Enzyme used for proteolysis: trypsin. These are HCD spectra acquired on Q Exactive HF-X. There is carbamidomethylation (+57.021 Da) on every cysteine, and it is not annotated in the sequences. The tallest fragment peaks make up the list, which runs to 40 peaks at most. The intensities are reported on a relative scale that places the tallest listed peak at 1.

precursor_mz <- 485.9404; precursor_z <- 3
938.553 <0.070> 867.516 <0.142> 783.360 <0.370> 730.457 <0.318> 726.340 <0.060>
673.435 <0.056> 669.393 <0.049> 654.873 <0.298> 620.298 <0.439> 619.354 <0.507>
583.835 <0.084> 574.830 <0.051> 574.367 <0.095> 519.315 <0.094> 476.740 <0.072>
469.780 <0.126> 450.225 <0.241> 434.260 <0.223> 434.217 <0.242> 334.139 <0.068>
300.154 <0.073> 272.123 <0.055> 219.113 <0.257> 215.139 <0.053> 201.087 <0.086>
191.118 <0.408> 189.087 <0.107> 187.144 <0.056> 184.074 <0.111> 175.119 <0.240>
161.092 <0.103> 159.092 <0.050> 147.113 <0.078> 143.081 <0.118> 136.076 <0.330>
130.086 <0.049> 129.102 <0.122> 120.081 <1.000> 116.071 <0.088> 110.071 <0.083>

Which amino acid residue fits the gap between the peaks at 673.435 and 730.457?
Observed difference: 57.022. Matching residue: glycine (G). Residue mass: 57.021.

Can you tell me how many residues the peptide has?
The peptide is 14 residues long.

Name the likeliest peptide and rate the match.
FAAEVAHGVSALKR, probability 99%

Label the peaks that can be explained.
  175.119 y1
  574.367 y5
  673.435 y6
  730.457 y7
  867.516 y8
  434.260 y8^2
  938.553 y9
  469.780 y9^2
  519.315 y10^2
  583.835 y11^2
  619.354 y12^2
  654.873 y13^2
  219.113 b2
  574.830 y11-H2O^2
  191.118 a2
  143.081 int AA
  201.087 int AE
  272.123 int AAE
  300.154 int AEV
  110.071 immonium H
  120.081 immonium F

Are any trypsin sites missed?
Cleavage was missed after K13, for a total of 1.

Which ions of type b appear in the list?
b2.